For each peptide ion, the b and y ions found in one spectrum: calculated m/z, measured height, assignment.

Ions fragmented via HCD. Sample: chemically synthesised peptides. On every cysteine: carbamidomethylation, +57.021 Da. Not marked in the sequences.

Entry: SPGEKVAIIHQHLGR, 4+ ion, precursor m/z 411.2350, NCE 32
    (175.119, 150) y1
    (185.092, 130) b2
    (232.140, 300) y2
    (241.645, 130) y4++
    (242.114, 20) b3
    (325.195, 20) y8+++
    (345.224, 400) y3
    (371.156, 80) b4
    (374.204, 1000) y6++
    (424.595, 100) y11+++
    (430.746, 540) y7++
    (482.283, 630) y4
    (486.616, 300) y13+++
    (487.288, 380) y8++
    (499.251, 80) b5
    (518.967, 230) y14+++
    (522.807, 740) y9++
    (572.341, 320) y10++
    (610.342, 770) y5
    (636.388, 120) y11++
    (669.357, 80) b7
    (729.420, 30) y13++
    (747.401, 480) y6
    (782.441, 30) b8
    (860.485, 220) y7
    (973.569, 30) y8
    (1044.606, 50) y9

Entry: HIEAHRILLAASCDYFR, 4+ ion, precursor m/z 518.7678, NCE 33
    (175.119, 230) y1
    (243.129, 40) y3++
    (251.150, 390) b2
    (286.496, 10) b7+++
    (322.187, 310) y2
    (324.191, 70) b8+++
    (361.886, 70) b9+++
    (372.699, 180) b6++
    (380.193, 50) b3
    (380.658, 100) y5++
    (385.565, 60) b10+++
    (424.174, 30) y6++
    (429.241, 220) b7++
    (438.254, 80) b12+++
    (451.230, 30) b4
    (485.251, 670) y3
    (485.783, 630) b8++
    (542.325, 760) b9++
    (577.843, 1000) b10++
    (600.278, 860) y4
    (613.362, 360) b11++
    (656.878, 70) b12++
    (760.308, 440) y5
    (794.407, 20) b14++
    (847.340, 300) y6
    (918.377, 60) y7
    (970.558, 40) b8

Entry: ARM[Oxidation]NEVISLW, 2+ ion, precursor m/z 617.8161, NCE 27
    (205.097, 1000) y1
    (309.637, 30) b5++
    (318.181, 320) y2
    (359.171, 100) b6++
    (405.213, 80) y3
    (415.713, 90) b7++
    (459.229, 180) b8++
    (489.224, 10) b4
    (515.771, 30) b9++
    (518.297, 40) y4
    (617.366, 40) y5
    (618.266, 140) b5
    (717.335, 350) b6
    (830.419, 600) b7
    (917.451, 670) b8
    (1030.535, 850) b9

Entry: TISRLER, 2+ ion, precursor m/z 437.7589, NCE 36
    (175.119, 1000) y1
    (215.139, 70) b2
    (302.171, 20) b3
    (304.162, 50) y2
    (417.246, 50) y3
    (458.272, 270) b4
    (571.356, 260) b5
    (700.399, 270) b6

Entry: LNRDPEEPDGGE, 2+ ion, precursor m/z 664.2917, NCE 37
    (148.060, 370) y1
    (205.082, 230) y2
    (228.134, 40) b2
    (262.103, 80) y3
    (363.182, 20) b6++
    (377.130, 100) y4
    (384.235, 150) b3
    (427.704, 20) b7++
    (474.183, 740) y5
    (499.262, 600) b4
    (596.315, 40) b5
    (603.226, 10) y6
    (725.358, 530) b6
    (854.400, 1000) b7
    (951.453, 10) b8
    (1066.480, 230) b9
    (1100.449, 40) y10
    (1123.501, 60) b10
    (1180.523, 50) b11
    (1214.492, 40) y11

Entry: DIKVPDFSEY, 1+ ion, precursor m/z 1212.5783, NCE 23
    (357.213, 30) b3
    (456.282, 180) b4
    (553.334, 10) b5
    (668.361, 80) b6
    (757.304, 1000) y6
    (815.430, 90) b7
    (856.372, 170) y7
    (902.462, 60) b8
    (984.467, 110) y8
    (1031.504, 130) b9
    (1097.551, 180) y9